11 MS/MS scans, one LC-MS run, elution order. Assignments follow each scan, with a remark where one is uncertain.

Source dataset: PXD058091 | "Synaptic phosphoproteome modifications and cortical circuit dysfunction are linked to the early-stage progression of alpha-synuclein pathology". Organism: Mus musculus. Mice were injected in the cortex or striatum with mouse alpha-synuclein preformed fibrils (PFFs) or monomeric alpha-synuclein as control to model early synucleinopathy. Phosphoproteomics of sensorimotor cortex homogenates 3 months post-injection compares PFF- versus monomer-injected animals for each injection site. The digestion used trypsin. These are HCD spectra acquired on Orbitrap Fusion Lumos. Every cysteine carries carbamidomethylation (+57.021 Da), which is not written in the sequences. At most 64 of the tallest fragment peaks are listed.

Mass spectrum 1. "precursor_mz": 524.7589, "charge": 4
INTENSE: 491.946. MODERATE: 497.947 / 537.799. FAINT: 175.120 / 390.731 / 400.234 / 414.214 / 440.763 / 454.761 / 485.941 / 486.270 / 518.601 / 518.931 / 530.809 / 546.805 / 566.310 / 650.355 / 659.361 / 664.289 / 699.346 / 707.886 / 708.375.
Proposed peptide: AAFLT[Phospho]GRYPPRSGMAAHGR (confidence 0.20); or AAFLTGRYPPRS[Phospho]GMAAHGR (confidence 0.15)
The doubt is over which residue is modified.
Measured neutral mass: 2095.006 Da
Ions assigned for the leading candidate: y1 +R at 175.120; y7 at 699.346; b5-H3PO4 at 486.270; b12-H3PO4++ at 650.355

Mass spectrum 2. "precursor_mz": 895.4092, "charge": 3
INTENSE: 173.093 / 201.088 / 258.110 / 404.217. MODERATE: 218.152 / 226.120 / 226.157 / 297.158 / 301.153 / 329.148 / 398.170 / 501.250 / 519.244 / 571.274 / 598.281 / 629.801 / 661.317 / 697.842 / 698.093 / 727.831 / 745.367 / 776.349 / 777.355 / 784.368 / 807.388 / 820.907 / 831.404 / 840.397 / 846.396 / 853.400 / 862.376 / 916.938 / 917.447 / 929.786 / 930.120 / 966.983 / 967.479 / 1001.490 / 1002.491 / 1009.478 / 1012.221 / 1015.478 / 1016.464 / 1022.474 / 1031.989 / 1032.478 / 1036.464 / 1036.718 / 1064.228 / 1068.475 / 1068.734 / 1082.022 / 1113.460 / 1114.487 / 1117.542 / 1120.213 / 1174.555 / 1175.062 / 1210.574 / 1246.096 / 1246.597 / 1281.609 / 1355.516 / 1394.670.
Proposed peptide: no reliable match
Measured neutral mass: 2683.206 Da

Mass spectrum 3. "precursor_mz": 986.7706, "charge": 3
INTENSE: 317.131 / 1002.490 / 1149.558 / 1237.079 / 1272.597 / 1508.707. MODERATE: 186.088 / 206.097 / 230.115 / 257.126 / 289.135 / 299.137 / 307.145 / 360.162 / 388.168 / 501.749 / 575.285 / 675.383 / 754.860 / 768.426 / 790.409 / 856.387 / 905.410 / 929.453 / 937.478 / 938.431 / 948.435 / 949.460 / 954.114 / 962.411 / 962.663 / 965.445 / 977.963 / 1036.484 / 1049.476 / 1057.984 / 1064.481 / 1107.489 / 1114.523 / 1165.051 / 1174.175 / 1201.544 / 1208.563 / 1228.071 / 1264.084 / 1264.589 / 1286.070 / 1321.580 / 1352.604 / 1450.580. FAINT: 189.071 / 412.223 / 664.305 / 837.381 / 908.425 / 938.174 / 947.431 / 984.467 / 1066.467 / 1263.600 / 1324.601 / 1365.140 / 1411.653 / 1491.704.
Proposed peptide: MGQAGSTISNS[Phospho]HAQPFDFPDDSQNAKK (confidence 0.70); or MGQAGSTIS[Phospho]NSHAQPFDFPDDSQNAKK (confidence 0.25)
The doubt is over which residue is modified.
Species: Mus musculus
Measured neutral mass: 2957.290 Da
Ions assigned for the leading candidate: y6 at 675.383; y7 +D at 790.409; y9 +PD at 1002.490; y9++ at 501.749; y10 +F at 1149.558; y10++ at 575.285; y11 +D at 1264.589; y12 +F at 1411.653; y13 +P at 1508.707; y13++ at 754.860; y23++ at 1286.070; y24++ +A at 1321.580; b2 +MG at 189.071; b3 +Q at 317.131; b4 +A at 388.168; b10 at 947.431; b14 at 1450.580; y19-H3PO4++ at 1057.984; y20-H3PO4++ at 1114.523; y21-H3PO4++ at 1165.051; y22-H3PO4++ at 1208.563; y23-H3PO4++ at 1237.079; y24-H3PO4++ at 1272.597; y26-H3PO4++ at 1365.140; b14-H3PO4 at 1352.604; b17-H3PO4++ at 856.387; a3 at 289.135; precursor-H3PO4+++ at 954.114; internal-GQ at 186.088; internal-GQA at 257.126

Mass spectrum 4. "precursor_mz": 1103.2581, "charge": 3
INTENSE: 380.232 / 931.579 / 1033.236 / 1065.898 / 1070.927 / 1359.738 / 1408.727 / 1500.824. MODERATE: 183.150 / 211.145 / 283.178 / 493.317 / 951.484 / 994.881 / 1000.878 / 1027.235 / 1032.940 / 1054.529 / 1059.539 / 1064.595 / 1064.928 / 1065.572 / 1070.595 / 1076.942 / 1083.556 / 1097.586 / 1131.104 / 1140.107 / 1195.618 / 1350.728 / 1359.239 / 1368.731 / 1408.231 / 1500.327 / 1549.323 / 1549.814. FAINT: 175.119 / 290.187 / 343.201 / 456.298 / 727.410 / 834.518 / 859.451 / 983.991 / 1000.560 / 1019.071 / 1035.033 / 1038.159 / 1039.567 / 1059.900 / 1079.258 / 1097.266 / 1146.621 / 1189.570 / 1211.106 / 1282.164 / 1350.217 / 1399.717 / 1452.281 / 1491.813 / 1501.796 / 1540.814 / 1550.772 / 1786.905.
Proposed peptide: LPPGKPGVGDVSRPFSPPIHSSS[Phospho]PPPIAPLAR (confidence 0.25); or LPPGKPGVGDVSRPFSPPIHS[Phospho]SSPPPIAPLAR (confidence 0.20); or LPPGKPGVGDVSRPFSPPIHSS[Phospho]SPPPIAPLAR (confidence 0.05); or LPPGKPGVGDVSRPFS[Phospho]PPIHSSSPPPIAPLAR (confidence 0.05)
The doubt is over which residue is modified.
Measured neutral mass: 3306.752 Da
Ions assigned for the leading candidate: y1 +R at 175.119; y4 +PLA at 456.298; y8 at 834.518; y9 +P at 931.579; y22++ at 1195.618; y27++ at 1408.231; y30++ +PGK at 1549.323; b2 +LP at 211.145; b5 +PGK at 493.317; y17-NH3 at 1786.905; y22-H3PO4++ at 1146.621; y27-H3PO4++ at 1359.239; y27-NH3++ at 1399.717; y30-H3PO4++ at 1500.327; y30-NH3++ at 1540.814; b3-H2O at 290.187; b11-NH3 at 1000.560; b23-H3PO4++ at 1140.107; a2 at 183.150; precursor-H3PO4+++ at 1070.595; precursor-H2O+++ at 1097.266; precursor-NH3+++ at 1097.586; internal-PGK at 283.178; internal-PPGK at 380.232; y27-H3PO4++ 13C at 1359.738; y27++ 13C at 1408.727; y30-H3PO4++ 13C at 1500.824; y30++ 13C at 1549.814

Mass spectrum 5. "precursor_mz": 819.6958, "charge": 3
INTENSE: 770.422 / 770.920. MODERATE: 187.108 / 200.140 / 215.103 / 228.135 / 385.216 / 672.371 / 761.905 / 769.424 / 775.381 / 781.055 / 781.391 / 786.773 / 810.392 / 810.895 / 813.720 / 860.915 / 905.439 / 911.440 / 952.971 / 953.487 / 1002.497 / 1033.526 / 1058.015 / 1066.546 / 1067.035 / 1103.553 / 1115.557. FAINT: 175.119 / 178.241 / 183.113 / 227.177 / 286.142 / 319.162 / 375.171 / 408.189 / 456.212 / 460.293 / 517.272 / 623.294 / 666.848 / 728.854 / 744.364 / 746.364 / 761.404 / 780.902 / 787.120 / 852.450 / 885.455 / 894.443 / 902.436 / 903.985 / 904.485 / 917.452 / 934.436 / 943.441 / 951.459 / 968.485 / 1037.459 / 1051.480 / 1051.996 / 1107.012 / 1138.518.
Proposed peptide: DVATSPIS[Phospho]PTENNTT[Phospho]PPDALTR (confidence 0.40); or DVATS[Phospho]PISPTENNTT[Phospho]PPDALTR (confidence 0.15); or DVATSPIS[Phospho]PTENNT[Phospho]TPPDALTR (confidence 0.05); or DVATS[Phospho]PIS[Phospho]PTENNTTPPDALTR (confidence 0.05)
The doubt is over which residue is modified.
Measured neutral mass: 2456.066 Da
Ions assigned for the leading candidate: y1 +R at 175.119; y4 +ALT at 460.293; y6 +PD at 672.371; y7 +P at 769.424; y7++ at 385.216; y9 +TT[Phospho] at 1051.480; b2 +DV at 215.103; b3 +A at 286.142; y8-H3PO4 at 852.450; y17-H3PO4++ at 943.441; b5-H2O at 456.212; a2 at 187.108

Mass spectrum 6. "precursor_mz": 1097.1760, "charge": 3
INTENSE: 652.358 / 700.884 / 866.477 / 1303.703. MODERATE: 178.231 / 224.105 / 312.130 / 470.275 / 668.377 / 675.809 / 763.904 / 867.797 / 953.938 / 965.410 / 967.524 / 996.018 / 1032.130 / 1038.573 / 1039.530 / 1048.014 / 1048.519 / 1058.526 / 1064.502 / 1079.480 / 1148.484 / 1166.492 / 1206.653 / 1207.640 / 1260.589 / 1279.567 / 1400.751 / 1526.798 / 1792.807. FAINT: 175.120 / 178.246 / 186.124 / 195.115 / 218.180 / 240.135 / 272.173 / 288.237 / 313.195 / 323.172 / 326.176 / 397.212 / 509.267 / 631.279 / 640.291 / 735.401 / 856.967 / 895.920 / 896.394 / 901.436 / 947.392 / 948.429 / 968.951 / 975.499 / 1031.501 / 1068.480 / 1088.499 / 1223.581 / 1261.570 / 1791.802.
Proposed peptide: SPGAFDM[Oxidation]SGVGGSLAESVGS[Phospho]PPPAATPTPTPPTR (confidence 0.90)
Modified residues: oxidation on M7 and phosphorylation on S20
Formula: C138H218N37O52PS
Monoisotopic mass: 3288.5010 Da
Mass error: +1.6 ppm
Species: Mus musculus
Measured neutral mass: 3288.506 Da
Residues whose order the peaks leave open: S1-V10, G11-S13, A15-S20, P23-A24, P27-T28, P29-T30, P31-T33
Ions assigned: y1 +R at 175.120; y4 +PPT at 470.275; y6 +PT at 668.377; y8 +PT at 866.477; y9 +T at 967.524; y10 +A at 1038.573; y12 +PA at 1206.653; y13 +P at 1303.703; y13++ at 652.358; y14 +P at 1400.751; y14++ at 700.884; b10 at 965.410; b13 +GGS at 1166.492; b14 +L at 1279.567; y6-NH3++ at 326.176; y15-H3PO4++ at 735.401; y16-H3PO4 at 1526.798; y16-H3PO4++ at 763.904; b3-H2O at 224.105; b10-H2O at 947.392; b13-H2O at 1148.484; b14-H2O at 1261.570; b20-H3PO4 at 1791.802; internal-PP at 195.115; internal-PAA at 240.135; internal-TPTP at 397.212; b20-H3PO4 13C at 1792.807

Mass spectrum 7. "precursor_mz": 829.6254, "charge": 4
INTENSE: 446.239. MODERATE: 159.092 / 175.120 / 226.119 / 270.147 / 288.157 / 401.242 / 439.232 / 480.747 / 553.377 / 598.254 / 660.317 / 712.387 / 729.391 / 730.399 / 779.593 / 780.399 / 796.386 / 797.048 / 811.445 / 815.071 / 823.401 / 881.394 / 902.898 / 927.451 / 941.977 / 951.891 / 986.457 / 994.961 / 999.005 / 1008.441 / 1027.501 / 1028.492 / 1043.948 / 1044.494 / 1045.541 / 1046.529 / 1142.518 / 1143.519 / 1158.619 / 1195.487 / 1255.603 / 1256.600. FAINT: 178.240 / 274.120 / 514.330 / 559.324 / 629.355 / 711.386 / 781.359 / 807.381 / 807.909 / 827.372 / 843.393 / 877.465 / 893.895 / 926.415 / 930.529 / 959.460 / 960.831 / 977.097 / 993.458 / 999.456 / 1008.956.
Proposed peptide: LSWGTENLDNVALSSS[Phospho]PIHSGRSS[Phospho]PCLDR (confidence 0.50); or LSWGTENLDNVALSSS[Phospho]PIHSGRS[Phospho]SPCLDR (confidence 0.10); or LSWGTENLDNVALSSS[Phospho]PIHS[Phospho]GRSSPCLDR (confidence 0.10); or LSWGTENLDNVALSS[Phospho]SPIHSGRSS[Phospho]PCLDR (confidence 0.05)
The doubt is over which residue is modified.
Measured neutral mass: 3314.472 Da
Ions assigned for the leading candidate: y1 +R at 175.120; y5 at 660.317; y13++ at 781.359; y16++ +SSS[Phospho] at 951.891; y17++ +L at 1008.441; y18++ +A at 1043.948; y23+++ at 881.394; y26+++ +GTE at 977.097; y27++++ +W at 779.593; y16-H3PO4++ at 902.898; y18-H3PO4++ at 994.961; y19-H3PO4++ at 1044.494; b9-NH3 at 999.456; immonium W at 159.092

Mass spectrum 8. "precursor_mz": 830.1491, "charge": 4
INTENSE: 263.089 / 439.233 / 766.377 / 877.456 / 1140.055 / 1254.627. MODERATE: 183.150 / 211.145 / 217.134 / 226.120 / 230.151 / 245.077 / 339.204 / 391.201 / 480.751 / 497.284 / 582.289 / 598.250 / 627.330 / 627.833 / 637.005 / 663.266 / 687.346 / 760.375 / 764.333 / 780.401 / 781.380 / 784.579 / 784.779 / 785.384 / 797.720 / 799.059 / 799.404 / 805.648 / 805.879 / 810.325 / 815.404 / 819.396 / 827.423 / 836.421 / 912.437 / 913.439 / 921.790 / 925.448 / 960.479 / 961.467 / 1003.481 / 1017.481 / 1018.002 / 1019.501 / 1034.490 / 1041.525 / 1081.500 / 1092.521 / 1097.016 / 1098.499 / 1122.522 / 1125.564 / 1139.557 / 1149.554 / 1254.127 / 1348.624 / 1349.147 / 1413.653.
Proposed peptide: unknown
Measured neutral mass: 3316.567 Da

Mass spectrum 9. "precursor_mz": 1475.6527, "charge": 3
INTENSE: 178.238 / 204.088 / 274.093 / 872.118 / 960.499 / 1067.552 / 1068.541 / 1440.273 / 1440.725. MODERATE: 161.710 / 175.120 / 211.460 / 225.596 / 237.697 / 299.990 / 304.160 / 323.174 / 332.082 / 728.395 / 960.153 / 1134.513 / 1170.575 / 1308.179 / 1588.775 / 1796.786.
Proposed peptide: no confident match
Measured neutral mass: 4423.936 Da

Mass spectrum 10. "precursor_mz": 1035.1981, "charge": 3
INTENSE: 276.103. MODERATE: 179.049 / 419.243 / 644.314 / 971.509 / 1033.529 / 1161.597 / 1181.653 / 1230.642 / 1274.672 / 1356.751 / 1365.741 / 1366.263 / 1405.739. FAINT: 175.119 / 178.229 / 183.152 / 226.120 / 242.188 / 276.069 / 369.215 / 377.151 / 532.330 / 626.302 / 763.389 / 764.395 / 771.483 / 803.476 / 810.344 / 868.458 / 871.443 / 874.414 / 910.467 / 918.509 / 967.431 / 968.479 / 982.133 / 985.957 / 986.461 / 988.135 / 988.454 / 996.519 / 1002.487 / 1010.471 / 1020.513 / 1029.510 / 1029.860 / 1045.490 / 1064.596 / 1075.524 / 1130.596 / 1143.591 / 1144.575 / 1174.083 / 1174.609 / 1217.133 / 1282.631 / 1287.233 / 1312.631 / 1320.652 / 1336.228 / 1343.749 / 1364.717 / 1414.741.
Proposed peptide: LKAEVSSSIYFHKPRES[Phospho]PPLLPLGTPC (confidence 0.80)
Measured neutral mass: 3102.572 Da
Ions assigned: y1 +C at 179.049; y2 +P at 276.103; y3 +T at 377.151; y6 +PLG at 644.314; y10 at 1064.596; y15++ at 871.443; b2 +LK at 242.188; b17++ at 1020.513; b20++ +PPL at 1174.083; b21++ +L at 1230.642; b25++ at 1414.741; y6-H2O at 626.302; b17-H3PO4++ at 971.509; b21-H3PO4++ at 1181.653; b25-H3PO4++ at 1365.741; b25-H2O++ at 1405.739; precursor-NH3+++ at 1029.510; internal-PLGT at 369.215

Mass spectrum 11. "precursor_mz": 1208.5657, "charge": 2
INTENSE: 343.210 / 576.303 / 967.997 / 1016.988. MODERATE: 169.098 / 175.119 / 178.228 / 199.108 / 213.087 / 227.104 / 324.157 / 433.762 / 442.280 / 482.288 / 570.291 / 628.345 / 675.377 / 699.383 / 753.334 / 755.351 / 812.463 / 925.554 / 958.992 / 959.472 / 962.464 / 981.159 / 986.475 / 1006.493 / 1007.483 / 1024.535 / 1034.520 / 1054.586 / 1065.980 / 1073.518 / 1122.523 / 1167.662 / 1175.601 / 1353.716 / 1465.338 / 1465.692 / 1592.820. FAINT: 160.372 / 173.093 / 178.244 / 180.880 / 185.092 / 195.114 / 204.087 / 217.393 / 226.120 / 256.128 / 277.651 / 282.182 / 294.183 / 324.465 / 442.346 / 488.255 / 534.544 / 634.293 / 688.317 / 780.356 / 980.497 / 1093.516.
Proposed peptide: TALPTSGS[Phospho]S[Phospho]TGELELLAGEVPAR (confidence 0.20); or TALPTS[Phospho]GSS[Phospho]TGELELLAGEVPAR (confidence 0.20); or TALPTSGSS[Phospho]T[Phospho]GELELLAGEVPAR (confidence 0.10); or TALPTS[Phospho]GS[Phospho]STGELELLAGEVPAR (confidence 0.10)
The doubt is over which residue is modified.
Measured neutral mass: 2415.117 Da
Ions assigned for the leading candidate: y1 +R at 175.119; y3 +PA at 343.210; y4 +V at 442.280; y6 +GE at 628.345; y7 +A at 699.383; y8 +L at 812.463; y9 +L at 925.554; y10 +E at 1054.586; y11 +L at 1167.662; y20++ at 1065.980; y21++ +L at 1122.523; b2 +TA at 173.093; y20-H3PO4++ at 1016.988; y21-H3PO4++ at 1073.518; internal-PA at 169.098; internal-PT at 199.108; internal-ALP at 282.182